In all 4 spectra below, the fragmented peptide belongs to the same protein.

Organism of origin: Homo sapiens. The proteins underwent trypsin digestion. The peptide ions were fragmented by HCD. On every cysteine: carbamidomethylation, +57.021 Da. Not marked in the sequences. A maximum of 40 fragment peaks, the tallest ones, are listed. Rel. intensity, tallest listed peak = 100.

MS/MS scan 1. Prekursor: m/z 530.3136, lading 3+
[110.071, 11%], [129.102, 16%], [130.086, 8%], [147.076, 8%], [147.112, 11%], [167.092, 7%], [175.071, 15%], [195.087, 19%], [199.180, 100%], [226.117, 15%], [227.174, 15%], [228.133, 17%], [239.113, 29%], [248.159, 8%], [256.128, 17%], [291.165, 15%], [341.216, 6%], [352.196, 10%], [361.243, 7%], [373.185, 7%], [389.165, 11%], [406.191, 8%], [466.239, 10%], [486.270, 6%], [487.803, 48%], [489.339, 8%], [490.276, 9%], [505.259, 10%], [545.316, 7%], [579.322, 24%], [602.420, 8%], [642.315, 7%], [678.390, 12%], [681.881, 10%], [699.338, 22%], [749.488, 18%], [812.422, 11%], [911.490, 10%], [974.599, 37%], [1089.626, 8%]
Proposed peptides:
#1 LISSVDPQFLKLTK (confident)
Fragment assignments:
[110.071, 11%] n/a, [129.102, 16%] y(1)-H2O, [130.086, 8%] y(1)-NH3, [147.076, 8%] int SS-CO, [147.112, 11%] y(1), [167.092, 7%] n/a, [175.071, 15%] int SS, [195.087, 19%] n/a, [199.180, 100%] a(2), [226.117, 15%] int PQ, [227.174, 15%] b(2), [228.133, 17%] n/a, [239.113, 29%] n/a, [248.159, 8%] y(2), [256.128, 17%] n/a, [291.165, 15%] n/a, [341.216, 6%] n/a, [352.196, 10%] n/a, [361.243, 7%] y(3), [373.185, 7%] int PQF, [389.165, 11%] int SSVD, [406.191, 8%] n/a, [466.239, 10%] n/a, [486.270, 6%] int PQFL, [487.803, 48%] y(8)++, [489.339, 8%] y(4), [490.276, 9%] n/a, [505.259, 10%] n/a, [545.316, 7%] y(9)++, [579.322, 24%] n/a, [602.420, 8%] y(5), [642.315, 7%] n/a, [678.390, 12%] n/a, [681.881, 10%] y(12)++, [699.338, 22%] n/a, [749.488, 18%] y(6), [812.422, 11%] n/a, [911.490, 10%] n/a, [974.599, 37%] y(8), [1089.626, 8%] y(9)

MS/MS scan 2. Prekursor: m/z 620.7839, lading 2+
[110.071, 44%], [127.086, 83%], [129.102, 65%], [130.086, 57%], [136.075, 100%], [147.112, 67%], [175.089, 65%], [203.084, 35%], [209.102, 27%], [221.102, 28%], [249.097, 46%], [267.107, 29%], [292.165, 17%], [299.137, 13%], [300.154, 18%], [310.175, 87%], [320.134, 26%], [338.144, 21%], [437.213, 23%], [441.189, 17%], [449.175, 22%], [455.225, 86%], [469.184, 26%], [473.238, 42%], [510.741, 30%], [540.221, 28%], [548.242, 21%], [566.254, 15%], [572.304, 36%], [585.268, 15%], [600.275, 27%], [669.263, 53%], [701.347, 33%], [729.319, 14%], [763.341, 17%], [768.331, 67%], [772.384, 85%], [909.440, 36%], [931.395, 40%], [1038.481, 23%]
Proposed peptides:
#1 AMQ(+0.98)HAEVYYK (confident)
Fragment assignments:
[110.071, 44%] immonium H, [127.086, 83%] n/a, [129.102, 65%] y(1)-H2O, [130.086, 57%] y(1)-NH3, [136.075, 100%] immonium Y, [147.112, 67%] y(1), [175.089, 65%] a(2), [203.084, 35%] b(2), [209.102, 27%] int HA, [221.102, 28%] n/a, [249.097, 46%] n/a, [267.107, 29%] int Q(+0.98)H, [292.165, 17%] y(2)-H2O, [299.137, 13%] n/a, [300.154, 18%] int AEV, [310.175, 87%] y(2), [320.134, 26%] n/a, [338.144, 21%] int Q(+0.98)HA, [437.213, 23%] int HAEV, [441.189, 17%] a(4), [449.175, 22%] n/a, [455.225, 86%] y(7)++, [469.184, 26%] b(4), [473.238, 42%] y(3), [510.741, 30%] y(8)-H2O++, [540.221, 28%] b(5), [548.242, 21%] n/a, [566.254, 15%] n/a, [572.304, 36%] y(4), [585.268, 15%] y(9)++, [600.275, 27%] n/a, [669.263, 53%] b(6), [701.347, 33%] y(5), [729.319, 14%] n/a, [763.341, 17%] n/a, [768.331, 67%] b(7), [772.384, 85%] y(6), [909.440, 36%] y(7), [931.395, 40%] b(8), [1038.481, 23%] y(8)

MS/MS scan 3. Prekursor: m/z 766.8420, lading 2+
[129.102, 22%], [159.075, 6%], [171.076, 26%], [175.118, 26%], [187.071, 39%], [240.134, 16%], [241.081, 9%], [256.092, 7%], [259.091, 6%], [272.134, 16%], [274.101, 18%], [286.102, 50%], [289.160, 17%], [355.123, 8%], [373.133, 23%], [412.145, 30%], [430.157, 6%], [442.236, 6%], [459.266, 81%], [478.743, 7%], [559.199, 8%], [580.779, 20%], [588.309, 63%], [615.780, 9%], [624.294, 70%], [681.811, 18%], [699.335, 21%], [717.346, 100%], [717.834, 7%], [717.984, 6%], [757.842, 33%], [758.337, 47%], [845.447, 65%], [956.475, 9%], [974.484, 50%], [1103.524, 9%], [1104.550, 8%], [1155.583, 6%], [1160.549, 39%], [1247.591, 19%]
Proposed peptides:
#1 (+42.01)-GADSGEEKEEGINR (confident)
Fragment assignments:
[129.102, 22%] n/a, [159.075, 6%] int AD-CO, [171.076, 26%] b(2), [175.118, 26%] y(1), [187.071, 39%] int AD, [240.134, 16%] n/a, [241.081, 9%] int EE-H2O, [256.092, 7%] int ADS-H2O, [259.091, 6%] int EE, [272.134, 16%] y(2)-NH3, [274.101, 18%] int ADS, [286.102, 50%] b(3), [289.160, 17%] y(2), [355.123, 8%] b(4)-H2O, [373.133, 23%] b(4), [412.145, 30%] b(5)-H2O, [430.157, 6%] b(5), [442.236, 6%] y(4)-NH3, [459.266, 81%] y(4), [478.743, 7%] y(8)-H2O++, [559.199, 8%] b(6), [580.779, 20%] y(10)++, [588.309, 63%] y(5), [615.780, 9%] y(11)-NH3++, [624.294, 70%] y(11)++, [681.811, 18%] y(12)++, [699.335, 21%] y(6)-H2O, [717.346, 100%] y(6), [717.834, 7%] n/a, [717.984, 6%] n/a, [757.842, 33%] prec-H2O++, [758.337, 47%] prec-NH3++, [845.447, 65%] y(7), [956.475, 9%] y(8)-H2O, [974.484, 50%] y(8), [1103.524, 9%] y(9), [1104.550, 8%] n/a, [1155.583, 6%] n/a, [1160.549, 39%] y(10), [1247.591, 19%] y(11)

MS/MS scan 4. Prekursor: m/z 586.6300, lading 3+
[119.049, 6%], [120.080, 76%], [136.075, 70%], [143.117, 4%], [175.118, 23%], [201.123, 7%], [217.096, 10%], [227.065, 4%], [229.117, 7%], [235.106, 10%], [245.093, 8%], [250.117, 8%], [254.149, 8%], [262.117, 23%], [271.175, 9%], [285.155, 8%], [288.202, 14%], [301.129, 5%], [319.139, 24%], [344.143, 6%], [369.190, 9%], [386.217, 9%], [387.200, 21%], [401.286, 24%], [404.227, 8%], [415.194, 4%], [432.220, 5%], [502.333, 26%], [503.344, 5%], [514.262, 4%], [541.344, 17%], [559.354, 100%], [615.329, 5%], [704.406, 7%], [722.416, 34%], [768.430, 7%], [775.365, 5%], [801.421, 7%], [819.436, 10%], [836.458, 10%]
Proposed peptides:
#1 FNGIVEDFNYGTLLR (confident)
Fragment assignments:
[119.049, 6%] n/a, [120.080, 76%] immonium F, [136.075, 70%] immonium Y, [143.117, 4%] n/a, [175.118, 23%] y(1), [201.123, 7%] int VE-CO, [217.096, 10%] n/a, [227.065, 4%] n/a, [229.117, 7%] int VE, [235.106, 10%] n/a, [245.093, 8%] b(2)-NH3, [250.117, 8%] n/a, [254.149, 8%] n/a, [262.117, 23%] b(2), [271.175, 9%] y(2)-NH3, [285.155, 8%] int NGI, [288.202, 14%] y(2), [301.129, 5%] b(3)-H2O, [319.139, 24%] b(3), [344.143, 6%] int VED, [369.190, 9%] n/a, [386.217, 9%] n/a, [387.200, 21%] n/a, [401.286, 24%] y(3), [404.227, 8%] a(4), [415.194, 4%] b(4)-NH3, [432.220, 5%] b(4), [502.333, 26%] y(4), [503.344, 5%] n/a, [514.262, 4%] b(5)-NH3, [541.344, 17%] y(5)-H2O, [559.354, 100%] y(5), [615.329, 5%] n/a, [704.406, 7%] y(6)-H2O, [722.416, 34%] y(6), [768.430, 7%] n/a, [775.365, 5%] b(7), [801.421, 7%] n/a, [819.436, 10%] y(7)-NH3, [836.458, 10%] y(7)

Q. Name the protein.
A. Protein PBDC1 (PBDC1, Q9BVG4).

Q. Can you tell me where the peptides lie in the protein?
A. AMQHAEVYYK (43-52), LISSVDPQFLKLTK (53-66), FNGIVEDFNYGTLLR (108-122), GADSGEEKEEGINR (194-207).

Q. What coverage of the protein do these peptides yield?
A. 23% coverage, from 53 of 233 residues.